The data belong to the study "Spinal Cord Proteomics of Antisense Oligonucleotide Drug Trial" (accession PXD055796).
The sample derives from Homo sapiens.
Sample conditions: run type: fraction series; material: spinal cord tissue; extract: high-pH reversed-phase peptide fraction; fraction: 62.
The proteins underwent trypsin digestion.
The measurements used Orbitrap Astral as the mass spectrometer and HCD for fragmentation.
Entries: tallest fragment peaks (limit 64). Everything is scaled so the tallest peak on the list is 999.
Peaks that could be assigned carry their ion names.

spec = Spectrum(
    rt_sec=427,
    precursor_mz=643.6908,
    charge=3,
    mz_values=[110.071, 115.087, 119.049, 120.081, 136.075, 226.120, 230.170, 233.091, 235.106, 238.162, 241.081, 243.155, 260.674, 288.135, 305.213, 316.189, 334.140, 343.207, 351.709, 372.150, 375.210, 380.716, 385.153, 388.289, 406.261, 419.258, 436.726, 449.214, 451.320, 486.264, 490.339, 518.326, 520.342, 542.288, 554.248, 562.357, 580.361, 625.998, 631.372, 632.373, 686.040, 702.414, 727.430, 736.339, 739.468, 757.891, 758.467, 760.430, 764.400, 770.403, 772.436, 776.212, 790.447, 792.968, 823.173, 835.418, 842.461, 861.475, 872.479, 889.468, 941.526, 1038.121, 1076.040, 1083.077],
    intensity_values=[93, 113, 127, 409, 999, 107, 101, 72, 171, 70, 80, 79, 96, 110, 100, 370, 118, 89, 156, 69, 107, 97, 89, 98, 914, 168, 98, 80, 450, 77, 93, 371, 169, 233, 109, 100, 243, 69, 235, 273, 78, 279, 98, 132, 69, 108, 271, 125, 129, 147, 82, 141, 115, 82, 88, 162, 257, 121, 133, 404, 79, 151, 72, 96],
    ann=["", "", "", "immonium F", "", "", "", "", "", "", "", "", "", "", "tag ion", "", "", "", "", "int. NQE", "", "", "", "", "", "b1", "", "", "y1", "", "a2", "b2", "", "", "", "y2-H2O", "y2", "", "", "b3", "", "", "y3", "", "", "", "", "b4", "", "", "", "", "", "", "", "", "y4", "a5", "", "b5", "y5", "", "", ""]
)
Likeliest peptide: (+304.21)-NVNQEVVDFEK(+304.21)
Probability correct: 99%
Formula: C73[13C]14H139N17[15N]4O27 | Precursor mass error: +0.3 ppm | Taxon: Homo sapiens | Order taken from the database: none